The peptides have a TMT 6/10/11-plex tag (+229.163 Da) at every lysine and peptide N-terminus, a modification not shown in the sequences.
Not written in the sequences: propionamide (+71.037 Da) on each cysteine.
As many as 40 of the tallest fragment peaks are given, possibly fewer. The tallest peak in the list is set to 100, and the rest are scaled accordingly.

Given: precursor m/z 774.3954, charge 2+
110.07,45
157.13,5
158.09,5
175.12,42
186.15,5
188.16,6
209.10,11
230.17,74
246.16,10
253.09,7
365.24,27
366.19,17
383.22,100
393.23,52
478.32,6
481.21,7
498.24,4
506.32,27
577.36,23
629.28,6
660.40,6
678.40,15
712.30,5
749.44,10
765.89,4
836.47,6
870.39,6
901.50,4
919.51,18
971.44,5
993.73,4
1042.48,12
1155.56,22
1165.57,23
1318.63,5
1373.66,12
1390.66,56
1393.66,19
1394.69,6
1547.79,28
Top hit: YLATAST(-h2o)MDHAR
Confidence: 85%
Next best: YLATAS(-h2o)TMDHAR (5%)
Modified residues: dehydration on T7; Elemental formula: C64[13C]4H107N18[15N]O20S; Mass error: -0.2 ppm; Intensity explained: 85%; Bond coverage: 11 of 11; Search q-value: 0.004; Protein: Myelin basic protein (Mbp, P04370); Protein positions: 146-157; Precursor neutral mass: 1546.776 Da; Stretches of unproven order: none
Annotation (top candidate):
175.12  y1
246.16  y2
383.22  y3
498.24  y4
629.28  y5
870.39  y8
971.44  y9
1042.48  y10
1155.56  y11
393.23  b1
506.32  b2
577.36  b3
678.40  b4
749.44  b5
836.47  b6
919.51  b7
1165.57  b9
1373.66  b11
158.09  y1-NH3
366.19  y3-NH3
481.21  y4-NH3
660.40  b4-H2O
901.50  b7-H2O
365.24  a1
478.32  a2
765.89  p-NH3++
1547.79  p
209.10  internal HA
253.09  internal DH
110.07  imm H
230.17  whole tag

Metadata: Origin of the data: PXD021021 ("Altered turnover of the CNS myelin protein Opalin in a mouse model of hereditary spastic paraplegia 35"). The sample material stems from Mus musculus. Peptides were generated by digestion with trypsin. The spectra were recorded on LTQ Orbitrap Velos. These are deconvoluted peaks, so an ion of higher charge, the precursor included, can appear at its 1+ m/z.